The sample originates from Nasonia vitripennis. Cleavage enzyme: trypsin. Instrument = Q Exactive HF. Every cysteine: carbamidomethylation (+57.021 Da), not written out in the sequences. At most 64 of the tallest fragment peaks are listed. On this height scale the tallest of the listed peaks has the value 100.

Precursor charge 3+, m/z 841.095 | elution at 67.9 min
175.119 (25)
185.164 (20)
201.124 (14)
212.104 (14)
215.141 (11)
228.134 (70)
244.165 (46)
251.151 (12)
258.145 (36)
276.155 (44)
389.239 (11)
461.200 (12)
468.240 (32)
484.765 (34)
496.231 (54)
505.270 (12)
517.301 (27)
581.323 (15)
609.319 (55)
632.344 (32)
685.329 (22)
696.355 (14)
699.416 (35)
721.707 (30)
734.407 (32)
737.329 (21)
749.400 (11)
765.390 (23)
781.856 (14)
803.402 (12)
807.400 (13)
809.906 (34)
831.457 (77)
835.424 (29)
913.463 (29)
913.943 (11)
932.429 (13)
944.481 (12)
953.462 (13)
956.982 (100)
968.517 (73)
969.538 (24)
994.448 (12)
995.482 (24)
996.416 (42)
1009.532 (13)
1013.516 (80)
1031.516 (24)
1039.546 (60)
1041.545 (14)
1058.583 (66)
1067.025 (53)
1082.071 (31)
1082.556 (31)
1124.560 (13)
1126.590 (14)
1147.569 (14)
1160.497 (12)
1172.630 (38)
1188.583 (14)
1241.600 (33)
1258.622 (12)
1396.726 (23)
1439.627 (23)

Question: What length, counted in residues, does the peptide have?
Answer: It has 23 residues.

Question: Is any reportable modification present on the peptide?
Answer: No, there is none to report.

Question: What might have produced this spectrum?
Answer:
1) INMHLSSETIDQLAHSQVGAIEK - near certain

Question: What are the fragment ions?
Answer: LS internal at 201.124, TI internal at 215.141, b2 at 228.134, HL internal at 251.151, y2-H2O at 258.145, y2 at 276.155, y3 at 389.239, a4 at 468.240, y9++ at 484.765, b4 at 496.231, y5 at 517.301, a5 at 581.323, b5 at 609.319, y12-NH3++ at 632.344, b12++ at 685.329, b6 at 696.355, y20+++ at 721.707, y21+++ at 765.390, y22+++ at 803.402, y8 at 831.457, precursor-NH3+++ at 835.424, y17++ at 913.463, b17++ at 953.462, y18++ at 956.982, y9 at 968.517, y19++ at 1013.516, b19++ at 1031.516, y10 at 1039.546, b20++ at 1067.025, y20++ at 1082.071, y21++ at 1147.569, b11 at 1241.600